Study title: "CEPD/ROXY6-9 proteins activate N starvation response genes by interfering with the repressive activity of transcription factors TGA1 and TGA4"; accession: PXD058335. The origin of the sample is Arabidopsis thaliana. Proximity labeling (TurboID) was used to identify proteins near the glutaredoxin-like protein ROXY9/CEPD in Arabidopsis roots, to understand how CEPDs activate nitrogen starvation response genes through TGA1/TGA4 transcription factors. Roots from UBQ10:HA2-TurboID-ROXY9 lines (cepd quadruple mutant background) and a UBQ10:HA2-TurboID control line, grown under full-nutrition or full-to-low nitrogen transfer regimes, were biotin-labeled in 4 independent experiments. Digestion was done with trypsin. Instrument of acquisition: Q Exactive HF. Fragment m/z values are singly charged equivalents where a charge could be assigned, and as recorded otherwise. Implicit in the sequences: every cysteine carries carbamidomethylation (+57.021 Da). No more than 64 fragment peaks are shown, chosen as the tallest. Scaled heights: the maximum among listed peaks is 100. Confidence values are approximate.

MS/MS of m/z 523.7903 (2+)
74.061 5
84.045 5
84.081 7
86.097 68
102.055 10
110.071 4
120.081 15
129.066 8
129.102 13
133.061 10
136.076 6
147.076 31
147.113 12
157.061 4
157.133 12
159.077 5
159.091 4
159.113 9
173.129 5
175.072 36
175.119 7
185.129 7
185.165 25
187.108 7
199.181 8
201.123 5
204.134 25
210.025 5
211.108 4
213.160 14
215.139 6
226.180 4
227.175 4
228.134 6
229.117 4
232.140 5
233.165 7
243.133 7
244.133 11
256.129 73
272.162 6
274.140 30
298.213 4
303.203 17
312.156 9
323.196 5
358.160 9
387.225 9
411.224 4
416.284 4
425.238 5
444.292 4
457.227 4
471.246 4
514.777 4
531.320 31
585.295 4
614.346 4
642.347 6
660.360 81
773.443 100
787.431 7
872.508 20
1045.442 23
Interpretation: SSVLES[Formyl]IVGK
Estimated probability: 90%
Error: +0.5 ppm
Share of listed intensity explained: 75%
Bonds covered: 8 of 9
Observed mass: 1045.566 Da
Residues whose order the peaks leave open: none
Interpreted peaks: y1 at 147.11, y2 at 204.13, y3 at 303.20, y4 at 416.28, y5 at 531.32, y6 at 660.36, y7 at 773.44, y8 at 872.51, b2 at 175.07, b3 at 274.14, b4 at 387.23, y1-H2O at 129.10, y2-NH3 at 187.11, y6-H2O at 642.35, b2-H2O at 157.06, b3-H2O at 256.13, a2 at 147.08, internal VL-CO at 185.17, internal S[Formyl]I-CO at 201.12, internal S[Formyl]I-H2O at 211.11, internal VL at 213.16, internal LE-CO at 215.14, internal S[Formyl]I at 229.12, internal LE at 243.13, internal LES[Formyl] at 358.16, internal VLES[Formyl] at 457.23, internal LES[Formyl]I at 471.25, imm. E-H2O at 84.05, imm. K-NH3 at 84.08, imm. L/I at 86.10, imm. E at 102.06